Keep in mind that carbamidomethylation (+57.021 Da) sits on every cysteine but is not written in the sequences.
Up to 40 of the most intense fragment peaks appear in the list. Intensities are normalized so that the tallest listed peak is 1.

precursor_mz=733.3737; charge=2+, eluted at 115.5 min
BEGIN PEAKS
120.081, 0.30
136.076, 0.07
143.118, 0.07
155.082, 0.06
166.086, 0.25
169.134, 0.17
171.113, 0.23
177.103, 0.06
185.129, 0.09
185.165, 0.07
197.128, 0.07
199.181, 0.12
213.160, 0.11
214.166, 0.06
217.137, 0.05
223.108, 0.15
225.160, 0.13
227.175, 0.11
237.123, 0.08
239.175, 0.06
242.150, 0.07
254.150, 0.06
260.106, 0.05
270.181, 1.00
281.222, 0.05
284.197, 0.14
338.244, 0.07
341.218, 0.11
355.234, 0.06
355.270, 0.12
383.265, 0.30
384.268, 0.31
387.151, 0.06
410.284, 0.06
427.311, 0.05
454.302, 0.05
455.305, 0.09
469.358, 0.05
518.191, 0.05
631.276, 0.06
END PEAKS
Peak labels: 120.081 -> imm. F, 166.086 -> y1, 217.137 -> a2, 223.108 -> y2, 631.276 -> b5
Match: IMQEEIFGPVVGF (prob. 0.75); alternatively other (prob. 0.25)

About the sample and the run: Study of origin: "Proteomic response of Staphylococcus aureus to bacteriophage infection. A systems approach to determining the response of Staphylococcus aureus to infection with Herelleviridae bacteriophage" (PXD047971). Organism: Staphylococcus aureus. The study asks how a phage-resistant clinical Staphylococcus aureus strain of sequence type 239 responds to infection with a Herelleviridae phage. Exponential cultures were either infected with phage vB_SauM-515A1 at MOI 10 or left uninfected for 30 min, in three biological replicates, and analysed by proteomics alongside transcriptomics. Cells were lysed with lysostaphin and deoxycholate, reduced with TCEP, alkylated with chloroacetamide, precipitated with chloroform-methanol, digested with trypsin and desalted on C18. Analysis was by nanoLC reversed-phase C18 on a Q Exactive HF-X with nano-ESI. Sample conditions: strain: SA191REV (sequence type 239); material: cells; medium: LB. The peptides result from digestion with trypsin.